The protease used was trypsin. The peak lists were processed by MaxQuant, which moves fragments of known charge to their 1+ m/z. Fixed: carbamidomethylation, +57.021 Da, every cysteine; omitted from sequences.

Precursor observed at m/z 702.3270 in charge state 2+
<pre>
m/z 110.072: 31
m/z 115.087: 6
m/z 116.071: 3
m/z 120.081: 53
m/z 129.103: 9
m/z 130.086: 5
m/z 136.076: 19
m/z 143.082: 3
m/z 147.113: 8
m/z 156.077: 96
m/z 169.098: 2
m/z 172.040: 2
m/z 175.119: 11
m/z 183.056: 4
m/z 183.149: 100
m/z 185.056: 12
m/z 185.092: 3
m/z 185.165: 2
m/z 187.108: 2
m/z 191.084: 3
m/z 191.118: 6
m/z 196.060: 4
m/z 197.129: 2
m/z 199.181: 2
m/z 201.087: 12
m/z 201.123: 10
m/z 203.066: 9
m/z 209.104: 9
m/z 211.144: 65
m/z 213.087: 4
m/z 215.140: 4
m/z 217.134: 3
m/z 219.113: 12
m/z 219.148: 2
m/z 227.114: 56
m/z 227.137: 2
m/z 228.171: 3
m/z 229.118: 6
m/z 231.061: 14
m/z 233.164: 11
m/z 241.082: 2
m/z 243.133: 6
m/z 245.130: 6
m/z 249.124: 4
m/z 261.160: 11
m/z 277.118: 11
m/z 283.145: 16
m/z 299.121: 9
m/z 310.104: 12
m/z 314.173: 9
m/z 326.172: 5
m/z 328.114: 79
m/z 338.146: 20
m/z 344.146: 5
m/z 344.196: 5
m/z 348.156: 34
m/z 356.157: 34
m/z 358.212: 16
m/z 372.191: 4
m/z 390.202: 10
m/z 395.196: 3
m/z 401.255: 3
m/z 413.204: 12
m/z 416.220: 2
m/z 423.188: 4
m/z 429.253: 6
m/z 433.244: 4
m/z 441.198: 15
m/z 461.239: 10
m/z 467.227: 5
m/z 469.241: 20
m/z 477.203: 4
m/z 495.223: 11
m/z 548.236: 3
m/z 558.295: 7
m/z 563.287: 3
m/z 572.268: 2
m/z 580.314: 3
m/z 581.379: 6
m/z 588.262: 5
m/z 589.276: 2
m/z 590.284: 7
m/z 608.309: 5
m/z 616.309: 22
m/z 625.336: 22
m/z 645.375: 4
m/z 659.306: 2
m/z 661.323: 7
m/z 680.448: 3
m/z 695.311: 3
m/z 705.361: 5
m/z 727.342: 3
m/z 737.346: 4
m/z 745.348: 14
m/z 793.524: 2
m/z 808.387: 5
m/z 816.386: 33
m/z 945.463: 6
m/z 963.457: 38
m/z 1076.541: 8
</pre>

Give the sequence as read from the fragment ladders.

The uncharged mass of the precursor at m/z 702.3270 (2+) is 1402.639 Da.

The y ions, taken from the C-terminus, build up from water plus a proton (19.018):
y1 156.077: +137.059 = H
y2 227.114: +71.037 = A
y3 356.157: +129.043 = E
y4 469.241: +113.084 = L/I
y5 616.309: +147.068 = F
y6 745.348: +129.039 = E
y7 816.386: +71.038 = A
y8 963.457: +147.071 = F
y9 1076.541: +113.084 = L/I
The last y ion falls 327.11 short of MH+, which corresponds to a gap, left open

b ladder from the N-terminus, baseline proton = 1.007:
b2 231.061: +230.054 = maybe D + D
b3 328.114: +97.053 = P
b4 441.198: +113.084 = L/I
b5 588.262: +147.064 = F
b6 659.306: +71.044 = A

Together the steps give <gap 230.054>PLFAEFLEAH, with each open stretch written as its mass. L = Leu or Ile.

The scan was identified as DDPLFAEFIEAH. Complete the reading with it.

- DD: calculated 230.054, observed 230.054
Its calculated mass is 1402.640 Da, and the precursor gives 1402.639.

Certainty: high, 99%
Peak annotations:
imm. H	110.072
imm. F	120.081
y1+	156.077
int. PL-CO	183.149
int. DP-CO	185.092
int. FA-CO	191.118
int. AE	201.087
a2+	203.066
y2-H2O+	209.104
int. PL	211.144
int. DP	213.087
int. IE-CO	215.140
int. FA	219.113
y2+	227.114
b2+	231.061
int. LF-CO	233.164
int. IE	243.133
int. EF-CO	249.124
int. LF	261.160
int. EF	277.118
b3-H2O+	310.104
int. IEA	314.173
int. DPL	326.172
b3+	328.114
y3-H2O+	338.146
int. FAE	348.156
y3+	356.157
int. PLF	358.212
int. EFI-H2O	372.191
int. EFI	390.202
a4+	413.204
b4-H2O+	423.188
int. PLFA	429.253
b4+	441.198
int. LFAE	461.239
y4+	469.241
int. FAEF	495.223
int. PLFAE	558.295
b5+	588.262
y5+	616.309
b6+	659.306
int. PLFAEF	705.361
y6-H2O+	727.342
y6+	745.348
y7+	816.386
y8+	963.457
y9+	1076.541